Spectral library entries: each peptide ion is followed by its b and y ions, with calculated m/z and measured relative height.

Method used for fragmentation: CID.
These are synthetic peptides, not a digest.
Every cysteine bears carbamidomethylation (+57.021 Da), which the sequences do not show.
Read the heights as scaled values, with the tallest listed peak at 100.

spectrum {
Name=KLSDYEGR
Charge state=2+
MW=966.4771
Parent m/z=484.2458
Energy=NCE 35
232.140/28 [y2]
242.186/9 [b2]
329.218/2 [b3]
361.183/4 [y3]
420.198/2 [y7 2+]
444.245/29 [b4]
524.246/45 [y4]
607.309/1 [b5]
639.273/11 [y5]
726.305/100 [y6]
736.351/18 [b6]
839.389/70 [y7]
}

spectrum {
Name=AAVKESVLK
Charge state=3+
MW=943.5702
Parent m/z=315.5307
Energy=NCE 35
143.081/12 [b2]
185.626/1 [b4 2+]
242.150/2 [b3]
250.147/2 [b5 2+]
260.197/5 [y2]
293.663/2 [b6 2+]
352.221/5 [y6 2+]
359.265/1 [y3]
401.755/100 [y7 2+]
437.274/27 [y8 2+]
446.297/2 [y4]
575.340/3 [y5]
}

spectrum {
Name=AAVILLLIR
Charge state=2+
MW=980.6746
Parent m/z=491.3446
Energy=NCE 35
175.119/14 [y1]
242.150/22 [b3]
288.203/100 [y2]
355.234/33 [b4]
370.773/2 [y6 2+]
401.287/51 [y3]
420.307/30 [y7 2+]
455.826/2 [y8 2+]
468.318/70 [b5]
514.371/64 [y4]
581.402/45 [b6]
627.455/54 [y5]
694.486/95 [b7]
740.539/44 [y6]
807.570/26 [b8]
839.608/19 [y7]
}

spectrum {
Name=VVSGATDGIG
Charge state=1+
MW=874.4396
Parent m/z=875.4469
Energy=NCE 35
414.235/4 [b5]
462.219/3 [y5]
515.282/7 [b6]
590.278/3 [y7]
630.309/13 [b7]
677.310/11 [y8]
687.331/11 [b8]
800.415/100 [b9]
}

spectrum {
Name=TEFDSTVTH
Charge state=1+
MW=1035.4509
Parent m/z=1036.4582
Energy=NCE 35
356.193/21 [y3]
378.166/9 [b3]
457.241/16 [y4]
493.193/31 [b4]
544.273/100 [y5]
580.225/19 [b5]
659.299/27 [y6]
681.273/22 [b6]
780.341/38 [b7]
806.368/91 [y7]
881.389/56 [b8]
935.411/2 [y8]
}

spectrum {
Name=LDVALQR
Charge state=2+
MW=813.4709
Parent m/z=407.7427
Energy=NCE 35
175.119/7 [y1]
229.118/51 [b2]
293.687/15 [y5 2+]
303.178/20 [y2]
328.187/28 [b3]
399.224/47 [b4]
416.262/45 [y3]
487.299/76 [y4]
512.308/9 [b5]
586.367/100 [y5]
640.366/5 [b6]
701.394/13 [y6]
}

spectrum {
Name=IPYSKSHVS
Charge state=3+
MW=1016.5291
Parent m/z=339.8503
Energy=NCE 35
404.203/10 [y7 2+]
407.216/3 [b7 2+]
452.730/100 [y8 2+]
456.751/5 [b8 2+]
}

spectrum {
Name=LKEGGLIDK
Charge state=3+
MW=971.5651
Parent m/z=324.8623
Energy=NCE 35
147.113/8 [y1]
188.116/16 [y3 2+]
242.186/6 [b2]
243.140/4 [b5 2+]
244.658/8 [y4 2+]
262.140/27 [y2]
273.168/2 [y5 2+]
299.682/10 [b6 2+]
301.679/1 [y6 2+]
356.224/2 [b7 2+]
366.200/4 [y7 2+]
371.229/1 [b3]
375.224/63 [y3]
413.737/7 [b8 2+]
428.250/2 [b4]
430.248/100 [y8 2+]
485.272/11 [b5]
488.308/3 [y4]
598.356/14 [b6]
}

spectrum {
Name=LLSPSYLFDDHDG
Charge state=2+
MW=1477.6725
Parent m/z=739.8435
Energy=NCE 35
227.175/9 [b2]
314.207/16 [b3]
328.125/5 [y3]
411.260/1 [b4]
443.152/8 [y4]
498.292/3 [b5]
534.717/3 [y9 2+]
558.179/14 [y5]
583.243/70 [y10 2+]
626.759/100 [y11 2+]
644.814/6 [b11 2+]
661.356/9 [b6]
683.302/6 [y12 2+]
702.328/6 [b12 2+]
705.247/24 [y6]
774.440/6 [b7]
818.332/23 [y7]
921.508/6 [b8]
981.395/10 [y8]
1036.535/4 [b9]
1068.427/7 [y9]
1151.562/9 [b10]
1165.480/85 [y10]
1252.512/80 [y11]
}

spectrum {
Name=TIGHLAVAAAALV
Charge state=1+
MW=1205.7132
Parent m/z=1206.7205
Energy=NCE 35
593.341/2 [b6]
692.409/6 [b7]
763.446/8 [b8]
834.483/12 [b9]
905.520/27 [b10]
976.557/62 [b11]
1089.641/100 [b12]
}